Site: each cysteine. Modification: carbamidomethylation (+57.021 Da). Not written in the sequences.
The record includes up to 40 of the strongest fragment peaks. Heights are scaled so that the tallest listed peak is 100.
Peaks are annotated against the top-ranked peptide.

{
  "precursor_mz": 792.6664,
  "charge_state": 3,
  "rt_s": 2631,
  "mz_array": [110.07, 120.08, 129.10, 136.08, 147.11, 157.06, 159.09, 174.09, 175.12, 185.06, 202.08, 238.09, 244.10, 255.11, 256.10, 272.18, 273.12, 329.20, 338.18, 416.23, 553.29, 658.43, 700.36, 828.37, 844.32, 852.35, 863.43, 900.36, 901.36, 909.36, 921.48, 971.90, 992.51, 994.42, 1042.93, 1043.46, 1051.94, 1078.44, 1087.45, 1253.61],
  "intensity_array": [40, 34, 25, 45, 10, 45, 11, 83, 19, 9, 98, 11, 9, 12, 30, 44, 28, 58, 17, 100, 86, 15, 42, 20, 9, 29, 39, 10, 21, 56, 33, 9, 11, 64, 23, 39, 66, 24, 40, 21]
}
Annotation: y1 = 175.12, y2 = 272.18, y3 = 329.20, y4 = 416.23, y5 = 553.29, y6 = 700.36, y7 = 863.43, internal ADG = 244.10, immonium H = 110.07, immonium F = 120.08, immonium Y = 136.08
Candidate peptides:
- (+42.01)-SADGLNMFDGTDSCYFHSGPR (confidence 0.90)
Calculated monoisotopic mass: 2374.9583 Da
Precursor mass error: +8.0 ppm
Backbone bonds with an ion: 7 of 20
Source protein: 1,4-alpha-glucan-branching enzyme (GBE1, Q04446)
Precursor neutral mass: 2374.977 Da
Order taken from the database: S1-C14

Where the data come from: The analysed material came from Homo sapiens. Fragmented using HCD.